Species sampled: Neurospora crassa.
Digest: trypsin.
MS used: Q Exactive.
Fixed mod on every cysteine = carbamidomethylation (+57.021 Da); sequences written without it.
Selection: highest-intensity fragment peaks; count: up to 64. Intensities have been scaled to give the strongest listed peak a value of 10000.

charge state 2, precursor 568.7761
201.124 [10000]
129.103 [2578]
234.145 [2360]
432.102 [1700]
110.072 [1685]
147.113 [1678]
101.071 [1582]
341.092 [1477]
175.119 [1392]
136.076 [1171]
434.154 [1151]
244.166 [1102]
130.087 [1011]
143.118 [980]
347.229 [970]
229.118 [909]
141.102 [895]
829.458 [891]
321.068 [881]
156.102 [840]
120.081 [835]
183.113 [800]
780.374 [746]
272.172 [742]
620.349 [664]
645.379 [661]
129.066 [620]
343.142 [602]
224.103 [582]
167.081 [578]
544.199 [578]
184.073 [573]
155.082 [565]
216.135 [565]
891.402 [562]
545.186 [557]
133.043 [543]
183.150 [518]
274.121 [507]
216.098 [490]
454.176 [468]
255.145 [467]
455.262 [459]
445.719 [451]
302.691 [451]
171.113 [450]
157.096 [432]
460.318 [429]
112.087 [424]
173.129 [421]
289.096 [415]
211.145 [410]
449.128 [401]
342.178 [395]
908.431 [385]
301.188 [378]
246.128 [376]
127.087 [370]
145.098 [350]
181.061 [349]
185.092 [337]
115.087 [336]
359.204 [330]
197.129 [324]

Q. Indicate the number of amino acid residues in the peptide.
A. Residue count: 9.

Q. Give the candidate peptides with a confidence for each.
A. DIQCCLLSK (confidence 99%)

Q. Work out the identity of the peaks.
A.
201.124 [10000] a2
129.103 [2578] y1-H2O
234.145 [2360] y2
432.102 [1700] none
110.072 [1685] none
147.113 [1678] y1
101.071 [1582] Imm-Q
341.092 [1477] none
175.119 [1392] none
136.076 [1171] none
434.154 [1151] internal-CCL
244.166 [1102] none
130.087 [1011] y1-NH3
143.118 [980] none
347.229 [970] y3
229.118 [909] b2
141.102 [895] none
829.458 [891] none
321.068 [881] none
156.102 [840] none
120.081 [835] none
183.113 [800] none
780.374 [746] y6
272.172 [742] none
620.349 [664] y5
645.379 [661] none
129.066 [620] none
343.142 [602] none
224.103 [582] none
167.081 [578] none
544.199 [578] none
184.073 [573] none
155.082 [565] none
216.135 [565] y2-H2O
891.402 [562] y7-NH3
545.186 [557] none
133.043 [543] Imm-C(cam)
183.150 [518] none
274.121 [507] none
216.098 [490] none
454.176 [468] none
255.145 [467] none
455.262 [459] none
445.719 [451] y7-H2O++
302.691 [451] none
171.113 [450] none
157.096 [432] none
460.318 [429] y4
112.087 [424] none
173.129 [421] none
289.096 [415] none
211.145 [410] none
449.128 [401] internal-QCC
342.178 [395] none
908.431 [385] y7
301.188 [378] none
246.128 [376] none
127.087 [370] none
145.098 [350] none
181.061 [349] none
185.092 [337] none
115.087 [336] none
359.204 [330] none
197.129 [324] none

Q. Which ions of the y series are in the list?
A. y1, y2, y3, y4, y5, y6 and y7.

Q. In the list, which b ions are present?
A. b2.